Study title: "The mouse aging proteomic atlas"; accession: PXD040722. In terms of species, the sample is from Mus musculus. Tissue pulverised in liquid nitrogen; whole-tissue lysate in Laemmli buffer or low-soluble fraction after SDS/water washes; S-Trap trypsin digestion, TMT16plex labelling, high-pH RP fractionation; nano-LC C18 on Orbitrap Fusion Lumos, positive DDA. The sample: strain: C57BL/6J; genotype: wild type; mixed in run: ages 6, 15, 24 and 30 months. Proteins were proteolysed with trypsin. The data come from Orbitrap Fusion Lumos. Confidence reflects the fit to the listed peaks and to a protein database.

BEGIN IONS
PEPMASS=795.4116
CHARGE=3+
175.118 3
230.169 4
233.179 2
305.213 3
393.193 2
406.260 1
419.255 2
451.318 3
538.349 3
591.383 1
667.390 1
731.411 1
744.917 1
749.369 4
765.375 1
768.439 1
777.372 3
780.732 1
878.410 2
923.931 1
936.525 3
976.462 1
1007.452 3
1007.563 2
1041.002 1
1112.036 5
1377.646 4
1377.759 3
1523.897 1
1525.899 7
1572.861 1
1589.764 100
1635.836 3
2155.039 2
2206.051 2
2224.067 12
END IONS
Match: [+304.2071]-NTNDEEVRDAPATESK[+304.2071]
Confidence: 99%
Modified residues: a TMTpro tag on the N-terminus and a TMTpro tag on K16 | Theoretical neutral mass: 2383.2112 Da | Matched intensity: 20% | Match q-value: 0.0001 | Source protein: Secretory phospholipase A2 receptor (Pla2r1, Q62028) | Residues: 1460-1475 | Taxon: Mus musculus | Observed mass: 2383.213 Da
Fragment matches: y1 (451.318); y2 (538.349); y3 (667.390); y4 (768.439); y6 (936.525); y7 (1007.563); y10 (1377.759); y12 (1635.836); b1 (419.255); b4 (749.369); b5 (878.410); b6 (1007.452); b9 (1377.646); b14(2+) (923.931); whole tag (305.213)